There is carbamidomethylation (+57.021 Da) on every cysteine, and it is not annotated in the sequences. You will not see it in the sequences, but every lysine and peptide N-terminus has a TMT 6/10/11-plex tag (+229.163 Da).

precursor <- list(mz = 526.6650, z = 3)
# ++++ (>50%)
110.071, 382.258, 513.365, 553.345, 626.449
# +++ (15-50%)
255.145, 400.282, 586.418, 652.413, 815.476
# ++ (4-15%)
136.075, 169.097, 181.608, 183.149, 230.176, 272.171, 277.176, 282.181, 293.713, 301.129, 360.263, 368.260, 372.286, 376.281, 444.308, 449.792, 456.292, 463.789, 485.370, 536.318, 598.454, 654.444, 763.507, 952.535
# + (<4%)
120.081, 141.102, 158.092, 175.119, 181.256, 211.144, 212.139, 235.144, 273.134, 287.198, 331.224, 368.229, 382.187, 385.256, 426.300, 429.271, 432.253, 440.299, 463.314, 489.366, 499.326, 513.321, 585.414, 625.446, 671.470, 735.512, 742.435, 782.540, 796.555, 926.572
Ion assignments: [(626.449, "b4"), (553.345, "y5"), (382.258, "b5 2+"), (110.071, "immonium H"), (815.476, "y7"), (652.413, "y6"), (255.145, "y2-NH3"), (463.789, "b6 2+"), (763.507, "b5"), (136.075, "immonium Y"), (272.171, "y2"), (169.097, "internal-PA"), (183.149, "internal-LP-CO"), (277.176, "y5 2+"), (456.292, "y4"), (282.181, "internal-PAL"), (301.129, "internal-HY"), (952.535, "y8"), (536.318, "y5-NH3"), (175.119, "y1"), (273.134, "internal-HY-CO"), (385.256, "y3"), (141.102, "internal-PA-CO"), (211.144, "internal-LP"), (368.229, "y3-NH3"), (513.321, "b7 2+"), (158.092, "y1-NH3"), (926.572, "b6"), (735.512, "a5")]
ID: GIIIHYVPALPR - 99%
Modifications: only the fixed ones
Explained intensity: 68%
Backbone bonds with an ion: 8 of 11
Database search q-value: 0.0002
Protein's organism: Escherichia coli
Order taken from the database: G1-I4

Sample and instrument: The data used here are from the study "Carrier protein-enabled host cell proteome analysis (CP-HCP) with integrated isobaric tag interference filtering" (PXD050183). Origin (species): Escherichia coli. Recorded for this sample: strain: DH5-alpha; material: cell lysate digest; medium: LB broth. Proteins were subjected to digestion with trypsin. Acquisition details: instrument Orbitrap Fusion, fragmentation HCD.